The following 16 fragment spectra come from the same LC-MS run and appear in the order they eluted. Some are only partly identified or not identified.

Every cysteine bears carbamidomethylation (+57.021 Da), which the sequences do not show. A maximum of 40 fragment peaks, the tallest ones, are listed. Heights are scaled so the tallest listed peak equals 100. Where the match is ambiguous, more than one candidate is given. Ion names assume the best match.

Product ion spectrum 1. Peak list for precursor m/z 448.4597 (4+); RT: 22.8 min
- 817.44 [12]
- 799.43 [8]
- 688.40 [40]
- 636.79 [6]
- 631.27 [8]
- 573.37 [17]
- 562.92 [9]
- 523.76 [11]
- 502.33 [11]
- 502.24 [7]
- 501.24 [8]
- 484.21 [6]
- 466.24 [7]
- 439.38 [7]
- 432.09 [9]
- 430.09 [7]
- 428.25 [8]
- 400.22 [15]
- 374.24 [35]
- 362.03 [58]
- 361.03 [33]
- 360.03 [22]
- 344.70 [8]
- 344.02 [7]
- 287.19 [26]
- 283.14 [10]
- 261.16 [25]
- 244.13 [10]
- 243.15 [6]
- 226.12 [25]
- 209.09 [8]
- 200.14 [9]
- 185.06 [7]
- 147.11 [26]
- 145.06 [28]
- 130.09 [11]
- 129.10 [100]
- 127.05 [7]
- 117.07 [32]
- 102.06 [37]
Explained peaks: 147.11 [y(1)], 261.16 [y(2)], 374.24 [y(3)], 502.33 [y(4)], 573.37 [y(5)], 287.19 [y(5) 2+], 688.40 [y(6)], 344.70 [y(6) 2+], 817.44 [y(7)], 466.24 [y(8) 2+], 523.76 [y(9) 2+], 145.06 [b(2)], 501.24 [b(5)], 129.10 [y(1)-H2O], 130.09 [y(1)-NH3], 243.15 [y(2)-H2O], 244.13 [y(2)-NH3], 799.43 [y(7)-H2O], 400.22 [y(7)-H2O 2+], 636.79 [y(11)-H2O 2+], 127.05 [b(2)-H2O], 484.21 [b(5)-NH3], 117.07 [a(2)], 200.14 [internal-AK], 428.25 [internal-DAKL], 102.06 [immonium E]
Peptide: SGNKNEDN[Deamidated]NEDAKLNK (confidence 60%); alternatively SGNKNEDNN[Deamidated]EDAKLNK (confidence 15%); alternatively SGNKN[Deamidated]EDNNEDAKLNK (confidence 10%); alternatively SGN[Deamidated]KNEDNNEDAKLNK (confidence 10%)

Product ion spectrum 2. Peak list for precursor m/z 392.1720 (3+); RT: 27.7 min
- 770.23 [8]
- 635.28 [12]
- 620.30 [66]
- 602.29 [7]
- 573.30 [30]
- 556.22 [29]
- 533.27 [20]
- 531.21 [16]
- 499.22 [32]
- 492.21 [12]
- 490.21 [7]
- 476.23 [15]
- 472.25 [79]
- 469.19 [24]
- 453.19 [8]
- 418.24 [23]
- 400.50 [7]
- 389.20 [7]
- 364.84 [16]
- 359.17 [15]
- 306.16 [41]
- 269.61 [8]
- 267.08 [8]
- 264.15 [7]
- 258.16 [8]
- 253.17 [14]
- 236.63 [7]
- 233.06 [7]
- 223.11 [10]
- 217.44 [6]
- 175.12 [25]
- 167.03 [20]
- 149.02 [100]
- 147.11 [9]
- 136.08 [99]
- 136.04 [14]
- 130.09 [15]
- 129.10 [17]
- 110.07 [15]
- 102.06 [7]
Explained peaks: 175.12 [y(1)], 306.16 [y(2)], 469.19 [y(3)], 556.22 [y(4)], 531.21 [y(8) 2+], 472.25 [b(4)], 236.63 [b(4) 2+], 269.61 [y(4)-H2O 2+], 499.22 [y(8)-CH4SO 2+], 253.17 [b(2)-NH3], 359.17 [internal-RSD]
Peptide: IRSDM[Oxidation]SM[Dioxidation]MR (confidence 70%); alternatively IRSDM[Oxidation]SMM[Dioxidation]R (confidence 15%)

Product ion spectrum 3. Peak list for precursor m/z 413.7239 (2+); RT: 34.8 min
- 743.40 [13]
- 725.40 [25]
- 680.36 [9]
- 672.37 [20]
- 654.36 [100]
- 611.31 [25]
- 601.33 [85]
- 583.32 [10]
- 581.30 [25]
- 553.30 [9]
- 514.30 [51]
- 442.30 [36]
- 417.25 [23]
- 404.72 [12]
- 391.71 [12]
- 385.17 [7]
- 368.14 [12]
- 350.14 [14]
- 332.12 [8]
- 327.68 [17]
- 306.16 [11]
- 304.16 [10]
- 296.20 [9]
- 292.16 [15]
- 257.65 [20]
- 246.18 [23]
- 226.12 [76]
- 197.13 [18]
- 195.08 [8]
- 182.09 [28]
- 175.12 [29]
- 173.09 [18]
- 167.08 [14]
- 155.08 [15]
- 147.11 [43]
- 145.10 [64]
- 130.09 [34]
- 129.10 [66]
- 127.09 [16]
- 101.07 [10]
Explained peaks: -
Peptide: no reliable match

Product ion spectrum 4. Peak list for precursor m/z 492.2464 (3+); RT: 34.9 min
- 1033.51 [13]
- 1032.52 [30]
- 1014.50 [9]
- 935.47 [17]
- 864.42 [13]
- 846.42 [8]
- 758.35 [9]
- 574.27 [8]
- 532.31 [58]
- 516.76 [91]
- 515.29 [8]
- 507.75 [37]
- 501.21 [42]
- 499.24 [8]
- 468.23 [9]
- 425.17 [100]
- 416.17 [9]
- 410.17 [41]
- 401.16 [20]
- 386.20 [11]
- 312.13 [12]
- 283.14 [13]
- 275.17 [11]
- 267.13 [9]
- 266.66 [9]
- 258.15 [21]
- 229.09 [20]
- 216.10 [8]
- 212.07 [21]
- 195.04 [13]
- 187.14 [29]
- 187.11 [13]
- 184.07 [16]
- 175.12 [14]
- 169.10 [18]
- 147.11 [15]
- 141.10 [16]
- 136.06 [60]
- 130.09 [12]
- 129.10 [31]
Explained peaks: 147.11 [y(1)], 275.17 [y(2)], 532.31 [y(4)], 266.66 [y(4) 2+], 864.42 [y(6)], 935.47 [y(7)], 468.23 [y(7) 2+], 1032.52 [y(8)], 516.76 [y(8) 2+], 229.09 [b(2)], 129.10 [y(1)-H2O], 130.09 [y(1)-NH3], 258.15 [y(2)-NH3], 386.20 [y(3)-H2O], 515.29 [y(4)-NH3], 846.42 [y(6)-H2O], 1014.50 [y(8)-H2O], 507.75 [y(8)-H2O 2+], 212.07 [b(2)-NH3], 312.13 [b(3)-H2O], 141.10 [internal-PA-CO], 169.10 [internal-PA], 216.10 [internal-NT], 283.14 [internal-PAN], 501.21 [internal-PANW[Dioxidation]], 758.35 [internal-PANW[Dioxidation]KE]
Peptide: NNTIPANW[Dioxidation]KEQK (confidence 90%)
Chemical formula: C63H99N19O22

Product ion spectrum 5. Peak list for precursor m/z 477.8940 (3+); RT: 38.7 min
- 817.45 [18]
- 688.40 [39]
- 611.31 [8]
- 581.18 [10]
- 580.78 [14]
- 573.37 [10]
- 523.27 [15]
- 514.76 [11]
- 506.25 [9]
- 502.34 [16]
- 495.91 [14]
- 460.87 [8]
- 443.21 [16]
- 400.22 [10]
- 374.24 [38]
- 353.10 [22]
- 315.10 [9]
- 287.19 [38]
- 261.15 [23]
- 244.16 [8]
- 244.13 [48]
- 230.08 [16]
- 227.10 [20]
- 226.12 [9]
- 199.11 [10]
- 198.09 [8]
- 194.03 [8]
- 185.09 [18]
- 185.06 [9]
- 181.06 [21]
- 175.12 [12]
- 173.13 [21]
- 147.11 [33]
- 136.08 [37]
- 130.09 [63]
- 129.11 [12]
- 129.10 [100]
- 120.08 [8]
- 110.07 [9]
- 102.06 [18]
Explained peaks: -
Peptide: no confident match

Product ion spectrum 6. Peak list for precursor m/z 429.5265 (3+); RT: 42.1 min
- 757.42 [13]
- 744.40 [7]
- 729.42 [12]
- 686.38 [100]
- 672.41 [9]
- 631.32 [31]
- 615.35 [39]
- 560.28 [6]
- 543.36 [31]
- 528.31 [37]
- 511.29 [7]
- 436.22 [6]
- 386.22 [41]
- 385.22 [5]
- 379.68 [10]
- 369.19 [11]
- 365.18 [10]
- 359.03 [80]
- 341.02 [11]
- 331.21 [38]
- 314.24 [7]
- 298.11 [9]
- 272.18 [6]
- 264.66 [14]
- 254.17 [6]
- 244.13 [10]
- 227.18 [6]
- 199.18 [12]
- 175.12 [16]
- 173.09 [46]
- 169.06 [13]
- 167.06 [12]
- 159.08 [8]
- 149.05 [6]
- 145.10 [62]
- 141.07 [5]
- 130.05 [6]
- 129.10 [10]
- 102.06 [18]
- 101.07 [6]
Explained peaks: 379.68 [y(5) 2+], 436.22 [y(6) 2+], 129.10 [y(1)-H2O], 169.06 [b(2)-H2O], 102.06 [a(1)], 159.08 [a(2)]
Peptide: EGNDLYREM[Dioxidation]K (confidence 35%)

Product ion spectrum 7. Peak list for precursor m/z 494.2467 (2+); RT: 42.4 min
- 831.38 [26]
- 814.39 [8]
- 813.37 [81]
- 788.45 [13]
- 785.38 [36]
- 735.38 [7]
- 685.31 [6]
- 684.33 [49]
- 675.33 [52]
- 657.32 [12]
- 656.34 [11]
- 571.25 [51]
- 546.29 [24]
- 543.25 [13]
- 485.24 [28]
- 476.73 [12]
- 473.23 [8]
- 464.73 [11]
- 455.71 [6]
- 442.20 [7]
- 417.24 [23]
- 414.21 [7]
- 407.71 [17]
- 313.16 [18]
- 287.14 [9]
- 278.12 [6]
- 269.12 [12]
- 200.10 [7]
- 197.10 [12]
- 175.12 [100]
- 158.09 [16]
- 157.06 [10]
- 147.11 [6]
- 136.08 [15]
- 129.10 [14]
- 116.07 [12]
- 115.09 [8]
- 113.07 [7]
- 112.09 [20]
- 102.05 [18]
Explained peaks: 175.12 [y(1)], 417.24 [y(3)], 546.29 [y(4)], 675.33 [y(5)], 157.06 [b(2)], 313.16 [b(3)], 442.20 [b(4)], 571.25 [b(5)], 684.33 [b(6)], 813.37 [b(7)], 158.09 [y(1)-NH3], 287.14 [y(2)-NH3], 657.32 [y(5)-H2O], 814.39 [y(6)-NH3], 407.71 [y(6)-NH3 2+], 414.21 [a(4)], 543.25 [a(5)], 656.34 [a(6)], 785.38 [a(7)], 485.24 [prec-H2O 2+], 102.05 [immonium E], 112.09 [immonium R-NH3]
Peptide: [Formyl]-AGREELER (confidence 90%)
Chemical formula: C39H66N14O16

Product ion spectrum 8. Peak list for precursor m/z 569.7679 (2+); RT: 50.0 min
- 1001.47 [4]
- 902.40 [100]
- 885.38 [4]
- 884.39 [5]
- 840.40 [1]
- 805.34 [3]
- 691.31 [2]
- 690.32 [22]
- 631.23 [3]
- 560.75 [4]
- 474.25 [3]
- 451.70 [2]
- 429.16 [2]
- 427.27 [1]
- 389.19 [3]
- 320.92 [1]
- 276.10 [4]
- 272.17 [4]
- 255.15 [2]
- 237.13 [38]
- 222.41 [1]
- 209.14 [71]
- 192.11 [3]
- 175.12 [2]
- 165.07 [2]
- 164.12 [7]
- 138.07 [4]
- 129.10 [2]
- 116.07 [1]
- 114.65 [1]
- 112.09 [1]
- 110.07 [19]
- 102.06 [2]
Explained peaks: 175.12 [y(1)], 272.17 [y(2)], 474.25 [y(3)], 690.32 [y(5)], 805.34 [y(6)], 902.40 [y(7)], 451.70 [y(7) 2+], 1001.47 [y(8)], 237.13 [b(2)], 255.15 [y(2)-NH3], 884.39 [y(7)-H2O], 885.38 [y(7)-NH3], 209.14 [a(2)], 560.75 [prec-H2O 2+], 631.23 [internal-PDSEW[Oxidation]], 102.06 [immonium E], 110.07 [immonium H], 112.09 [immonium R-NH3]
Peptide: HVPDSEW[Oxidation]PR (confidence 75%)

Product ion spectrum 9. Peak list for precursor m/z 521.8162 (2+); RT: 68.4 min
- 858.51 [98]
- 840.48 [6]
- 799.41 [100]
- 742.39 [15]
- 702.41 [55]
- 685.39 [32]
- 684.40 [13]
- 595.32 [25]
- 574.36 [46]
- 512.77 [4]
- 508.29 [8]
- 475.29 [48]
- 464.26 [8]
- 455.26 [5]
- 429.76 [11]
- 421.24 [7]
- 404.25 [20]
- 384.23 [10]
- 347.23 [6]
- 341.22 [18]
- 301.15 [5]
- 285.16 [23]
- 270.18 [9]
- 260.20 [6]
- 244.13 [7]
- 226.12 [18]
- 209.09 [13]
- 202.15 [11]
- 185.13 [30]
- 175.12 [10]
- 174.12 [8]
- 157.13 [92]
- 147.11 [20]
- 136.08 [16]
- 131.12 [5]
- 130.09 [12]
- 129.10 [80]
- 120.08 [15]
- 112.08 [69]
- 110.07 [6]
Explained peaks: 147.11 [y(1)], 260.20 [y(2)], 347.23 [y(3)], 404.25 [y(4)], 475.29 [y(5)], 574.36 [y(6)], 702.41 [y(7)], 858.51 [y(8)], 429.76 [y(8) 2+], 185.13 [b(2)], 341.22 [b(3)], 129.10 [y(1)-H2O], 130.09 [y(1)-NH3], 684.40 [y(7)-H2O], 685.39 [y(7)-NH3], 421.24 [y(8)-NH3 2+], 157.13 [a(2)], 270.18 [internal-LK[Formyl]], 285.16 [internal-K[Formyl]Q], 384.23 [internal-K[Formyl]QV], 455.26 [internal-K[Formyl]QVA]
Peptide: ALK[Formyl]QVAGSLK (confidence 90%)
Chemical formula: C46H83N13O14

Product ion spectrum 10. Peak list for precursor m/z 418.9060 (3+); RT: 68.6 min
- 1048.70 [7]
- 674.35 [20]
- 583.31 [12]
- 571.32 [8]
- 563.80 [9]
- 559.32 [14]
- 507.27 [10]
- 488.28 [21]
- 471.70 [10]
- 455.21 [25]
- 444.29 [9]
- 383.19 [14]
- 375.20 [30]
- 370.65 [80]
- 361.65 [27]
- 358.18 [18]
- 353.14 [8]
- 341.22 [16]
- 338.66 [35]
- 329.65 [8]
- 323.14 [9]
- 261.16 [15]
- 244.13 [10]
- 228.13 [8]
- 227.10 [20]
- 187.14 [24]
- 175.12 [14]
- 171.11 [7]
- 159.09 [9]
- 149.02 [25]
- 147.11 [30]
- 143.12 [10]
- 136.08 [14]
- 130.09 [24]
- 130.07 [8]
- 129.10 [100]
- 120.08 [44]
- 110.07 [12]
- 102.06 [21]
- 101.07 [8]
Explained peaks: 147.11 [y(1)], 261.16 [y(2)], 375.20 [y(3)], 488.28 [y(4)], 559.32 [y(5)], 674.35 [y(6)], 507.27 [y(9) 2+], 571.32 [y(10) 2+], 129.10 [y(1)-H2O], 130.09 [y(1)-NH3], 244.13 [y(2)-NH3], 358.18 [y(3)-NH3], 455.21 [internal-PELD], 102.06 [immonium E]
Peptide: IKPELDALNNK (confidence 99%)
Chemical formula: C55H95N15O18

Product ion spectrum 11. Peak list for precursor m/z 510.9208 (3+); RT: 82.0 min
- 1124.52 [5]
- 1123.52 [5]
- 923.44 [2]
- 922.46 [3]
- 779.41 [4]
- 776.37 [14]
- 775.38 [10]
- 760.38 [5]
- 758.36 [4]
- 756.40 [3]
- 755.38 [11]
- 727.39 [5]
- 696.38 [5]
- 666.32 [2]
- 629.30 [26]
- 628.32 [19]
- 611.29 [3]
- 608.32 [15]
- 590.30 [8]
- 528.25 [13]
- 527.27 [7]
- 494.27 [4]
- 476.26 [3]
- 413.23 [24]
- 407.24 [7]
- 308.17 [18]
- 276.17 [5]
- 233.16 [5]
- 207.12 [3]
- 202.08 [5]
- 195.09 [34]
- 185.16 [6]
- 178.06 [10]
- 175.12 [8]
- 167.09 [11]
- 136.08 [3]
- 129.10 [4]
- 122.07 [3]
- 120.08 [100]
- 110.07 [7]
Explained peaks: 175.12 [y(1)], 276.17 [y(2)], 413.23 [y(3)], 207.12 [y(3) 2+], 528.25 [y(4)], 629.30 [y(5)], 776.37 [y(6)], 923.44 [y(7)], 1124.52 [y(9)], 195.09 [b(2)], 308.17 [b(3)], 407.24 [b(4)], 494.27 [b(5)], 608.32 [b(6)], 755.38 [b(7)], 611.29 [y(5)-H2O], 758.36 [y(6)-H2O], 476.26 [b(5)-H2O], 590.30 [b(6)-H2O], 167.09 [a(2)], 727.39 [a(7)], 202.08 [internal-SN], 110.07 [immonium H], 120.08 [immonium F]
Peptide: GHLVSNFFTN[Deamidated]HTR (confidence 85%); alternatively GHLVSNFFTNHTR picked at isotope +1 (confidence 5%)
Chemical formula: C68H99N21O20

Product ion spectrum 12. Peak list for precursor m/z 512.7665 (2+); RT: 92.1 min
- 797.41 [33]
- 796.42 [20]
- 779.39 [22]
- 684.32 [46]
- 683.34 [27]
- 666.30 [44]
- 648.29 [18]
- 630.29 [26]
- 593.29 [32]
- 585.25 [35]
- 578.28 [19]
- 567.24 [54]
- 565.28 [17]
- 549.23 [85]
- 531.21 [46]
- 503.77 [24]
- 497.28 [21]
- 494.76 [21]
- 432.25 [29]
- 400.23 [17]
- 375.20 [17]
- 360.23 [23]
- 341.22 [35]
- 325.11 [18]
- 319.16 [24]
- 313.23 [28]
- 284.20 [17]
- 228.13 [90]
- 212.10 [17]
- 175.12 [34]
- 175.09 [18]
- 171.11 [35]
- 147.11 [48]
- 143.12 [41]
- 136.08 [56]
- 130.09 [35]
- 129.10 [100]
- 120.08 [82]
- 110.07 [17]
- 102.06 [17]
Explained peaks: 147.11 [y(1)], 319.16 [y(3)], 432.25 [y(4)], 585.25 [y(5)], 684.32 [y(6)], 228.13 [b(3)], 341.22 [b(4)], 593.29 [b(6)], 129.10 [y(1)-H2O], 130.09 [y(1)-NH3], 567.24 [y(5)-H2O], 666.30 [y(6)-H2O], 779.39 [y(7)-H2O], 313.23 [a(4)], 503.77 [prec-H2O 2+], 284.20 [internal-GLI]
Peptide: GGLIVELGDK plus an aluminium ion in place of three protons (+23.958 Da), site not determined (confidence 90%)

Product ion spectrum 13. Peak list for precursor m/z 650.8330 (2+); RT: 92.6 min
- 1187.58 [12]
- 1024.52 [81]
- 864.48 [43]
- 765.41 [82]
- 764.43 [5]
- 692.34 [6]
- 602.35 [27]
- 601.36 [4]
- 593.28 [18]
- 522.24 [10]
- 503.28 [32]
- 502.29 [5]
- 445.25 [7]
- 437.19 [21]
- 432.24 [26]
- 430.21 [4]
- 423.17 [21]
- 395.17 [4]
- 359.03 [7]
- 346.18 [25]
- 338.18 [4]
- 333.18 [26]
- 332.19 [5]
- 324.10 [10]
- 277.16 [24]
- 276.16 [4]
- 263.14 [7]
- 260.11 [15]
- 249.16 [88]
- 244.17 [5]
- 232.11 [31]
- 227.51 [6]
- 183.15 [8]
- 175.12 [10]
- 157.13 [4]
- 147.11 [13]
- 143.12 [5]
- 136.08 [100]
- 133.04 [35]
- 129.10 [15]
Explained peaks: 147.11 [y(1)], 276.16 [y(2)], 333.18 [y(3)], 432.24 [y(4)], 503.28 [y(5)], 602.35 [y(6)], 765.41 [y(7)], 864.48 [y(8)], 1024.52 [y(9)], 1187.58 [y(10)], 277.16 [b(2)], 437.19 [b(3)], 129.10 [y(1)-H2O], 249.16 [a(2)], 232.11 [internal-CV-CO], 260.11 [internal-CV], 263.14 [internal-VY], 324.10 [internal-YC], 423.17 [internal-YCV], 522.24 [internal-CVYV], 133.04 [immonium C(cam)], 136.08 [immonium Y]
Peptide: LYCVYVAVGQ[Deamidated]K (confidence 98%)
Chemical formula: C60H93N13O17S

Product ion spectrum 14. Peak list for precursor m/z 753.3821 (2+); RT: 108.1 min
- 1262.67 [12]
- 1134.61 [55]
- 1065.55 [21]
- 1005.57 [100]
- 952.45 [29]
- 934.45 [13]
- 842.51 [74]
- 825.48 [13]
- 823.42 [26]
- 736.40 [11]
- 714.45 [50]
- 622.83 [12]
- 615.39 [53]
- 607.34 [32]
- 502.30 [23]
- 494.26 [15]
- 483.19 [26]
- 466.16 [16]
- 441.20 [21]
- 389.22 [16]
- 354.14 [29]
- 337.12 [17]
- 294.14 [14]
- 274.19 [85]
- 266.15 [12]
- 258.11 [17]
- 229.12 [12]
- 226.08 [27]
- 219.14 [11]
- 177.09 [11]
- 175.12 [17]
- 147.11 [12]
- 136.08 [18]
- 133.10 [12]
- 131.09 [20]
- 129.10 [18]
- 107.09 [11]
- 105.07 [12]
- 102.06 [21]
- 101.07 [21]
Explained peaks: 175.12 [y(1)], 274.19 [y(2)], 389.22 [y(3)], 502.30 [y(4)], 615.39 [y(5)], 714.45 [y(6)], 842.51 [y(7)], 1005.57 [y(8)], 1134.61 [y(9)], 1262.67 [y(10)], 825.48 [y(7)-NH3], 622.83 [y(10)-H2O 2+], 226.08 [b(2)-H2O], 354.14 [b(3)-H2O], 483.19 [b(4)-H2O], 102.06 [a(1)], 229.12 [internal-LD], 258.11 [internal-QE], 101.07 [immonium Q], 136.08 [immonium Y]
Peptide: Q[Deamidated]NQEYQVLLDVR (confidence 85%); alternatively QN[Deamidated]QEYQVLLDVR (confidence 10%)
Chemical formula: C65H104N18O23

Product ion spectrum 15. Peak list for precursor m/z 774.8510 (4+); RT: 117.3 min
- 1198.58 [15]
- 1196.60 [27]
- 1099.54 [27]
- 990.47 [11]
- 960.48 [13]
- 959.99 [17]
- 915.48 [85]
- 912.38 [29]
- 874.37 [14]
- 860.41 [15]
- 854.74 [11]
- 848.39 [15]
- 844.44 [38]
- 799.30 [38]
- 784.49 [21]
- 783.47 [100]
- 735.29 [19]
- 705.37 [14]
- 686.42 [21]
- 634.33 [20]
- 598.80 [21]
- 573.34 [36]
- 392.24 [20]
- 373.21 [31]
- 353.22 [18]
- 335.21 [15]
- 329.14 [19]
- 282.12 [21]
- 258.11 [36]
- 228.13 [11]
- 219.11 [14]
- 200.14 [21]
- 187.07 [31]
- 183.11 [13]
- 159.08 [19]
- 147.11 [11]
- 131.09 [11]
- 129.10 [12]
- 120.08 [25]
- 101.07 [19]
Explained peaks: 147.11 [y(1)], 799.30 [y(6)], 912.38 [y(7)], 187.07 [b(2)], 258.11 [b(3)], 329.14 [b(4)], 874.37 [b(9)], 129.10 [y(1)-H2O], 159.08 [a(2)], 101.07 [immonium Q]
Peptide: DAAACASNLTQSGIHLNAM[Oxidation]ELLDENM[Dioxidation]MK (confidence 20%); alternatively DAAACASNLTQSGIHLNAM[Oxidation]ELLDENMM[Dioxidation]K (confidence 20%)

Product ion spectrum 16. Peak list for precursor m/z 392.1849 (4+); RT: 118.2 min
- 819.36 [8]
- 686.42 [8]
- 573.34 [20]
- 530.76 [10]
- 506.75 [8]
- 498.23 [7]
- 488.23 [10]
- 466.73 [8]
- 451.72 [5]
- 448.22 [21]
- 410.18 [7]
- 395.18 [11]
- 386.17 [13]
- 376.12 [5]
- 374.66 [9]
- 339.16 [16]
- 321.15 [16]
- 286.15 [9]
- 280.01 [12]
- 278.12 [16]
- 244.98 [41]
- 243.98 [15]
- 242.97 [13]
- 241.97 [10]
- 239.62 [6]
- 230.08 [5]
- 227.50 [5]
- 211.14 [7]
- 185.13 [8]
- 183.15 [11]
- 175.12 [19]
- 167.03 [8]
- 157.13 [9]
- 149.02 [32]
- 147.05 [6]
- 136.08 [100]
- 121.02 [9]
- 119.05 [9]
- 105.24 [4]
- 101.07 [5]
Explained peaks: 175.12 [y(1)], 374.66 [y(6) 2+], 819.36 [y(7)], 410.18 [y(7) 2+], 466.73 [y(8) 2+], 530.76 [y(10) 2+], 278.12 [b(2)], 376.12 [b(3)-NH3], 136.08 [immonium Y]
Peptide: YNDLGALAYLGSER, carrying an aluminium ion in place of three protons (+23.958 Da) at an undetermined site (confidence 40%)

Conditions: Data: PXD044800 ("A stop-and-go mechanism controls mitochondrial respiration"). Sample source (organism): Saccharomyces cerevisiae. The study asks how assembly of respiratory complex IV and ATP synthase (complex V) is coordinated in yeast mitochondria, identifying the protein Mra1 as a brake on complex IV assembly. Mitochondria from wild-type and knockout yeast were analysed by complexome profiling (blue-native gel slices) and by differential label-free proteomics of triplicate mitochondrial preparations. Recorded for this sample: material: mitochondria. Proteins were subjected to digestion with trypsin. Run on Orbitrap Exploris 480.